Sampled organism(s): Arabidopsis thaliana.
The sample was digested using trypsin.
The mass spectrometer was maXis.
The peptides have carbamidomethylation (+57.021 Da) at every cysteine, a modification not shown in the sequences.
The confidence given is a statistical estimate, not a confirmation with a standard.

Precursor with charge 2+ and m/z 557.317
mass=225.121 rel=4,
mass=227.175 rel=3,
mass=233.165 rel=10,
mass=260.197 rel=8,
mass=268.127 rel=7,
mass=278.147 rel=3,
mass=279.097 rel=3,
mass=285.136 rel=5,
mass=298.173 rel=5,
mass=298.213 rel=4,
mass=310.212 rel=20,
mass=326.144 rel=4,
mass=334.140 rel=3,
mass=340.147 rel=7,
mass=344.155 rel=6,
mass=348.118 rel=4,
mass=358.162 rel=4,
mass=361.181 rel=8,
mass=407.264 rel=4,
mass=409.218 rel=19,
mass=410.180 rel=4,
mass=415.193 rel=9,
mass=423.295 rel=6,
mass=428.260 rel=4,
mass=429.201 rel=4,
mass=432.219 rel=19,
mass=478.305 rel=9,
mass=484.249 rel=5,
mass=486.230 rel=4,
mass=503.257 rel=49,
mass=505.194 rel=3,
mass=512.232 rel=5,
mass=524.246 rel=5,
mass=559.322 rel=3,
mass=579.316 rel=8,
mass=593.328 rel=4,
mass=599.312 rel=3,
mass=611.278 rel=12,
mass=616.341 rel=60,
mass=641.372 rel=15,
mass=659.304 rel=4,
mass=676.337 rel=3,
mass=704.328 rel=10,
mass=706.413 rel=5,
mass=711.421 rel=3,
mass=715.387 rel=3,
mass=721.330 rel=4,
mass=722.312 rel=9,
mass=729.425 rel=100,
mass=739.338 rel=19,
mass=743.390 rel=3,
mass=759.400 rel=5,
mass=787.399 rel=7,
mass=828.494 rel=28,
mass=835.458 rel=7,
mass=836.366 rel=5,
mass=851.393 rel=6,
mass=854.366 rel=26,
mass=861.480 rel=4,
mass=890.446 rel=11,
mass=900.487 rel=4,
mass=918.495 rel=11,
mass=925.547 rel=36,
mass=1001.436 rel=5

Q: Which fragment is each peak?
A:
m/z 361.181: y(3)
m/z 432.219: y(4)
m/z 503.257: y(5)
m/z 616.341: y(6)
m/z 729.425: y(7)
m/z 828.494: y(8)
m/z 925.547: y(9)
m/z 344.155: y(3)-NH3
m/z 415.193: y(4)-NH3
m/z 486.230: y(5)-NH3
m/z 599.312: y(6)-NH3
m/z 711.421: y(7)-H2O
m/z 268.127: b(3)-H2O
m/z 227.175: int(LL)
m/z 298.213: int(LLA)
m/z 310.212: int(PVL)
m/z 423.295: int(PVLL)

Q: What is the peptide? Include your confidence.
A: STPVLLAAGER
Reliability: almost certain, 99%
Competing matches: none close

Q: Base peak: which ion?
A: m/z 729.425 is y(7): the last 7 residues (LLAAGER), charge 1+.

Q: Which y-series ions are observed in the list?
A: y3, y4, y5, y6, y7, y8 and y9.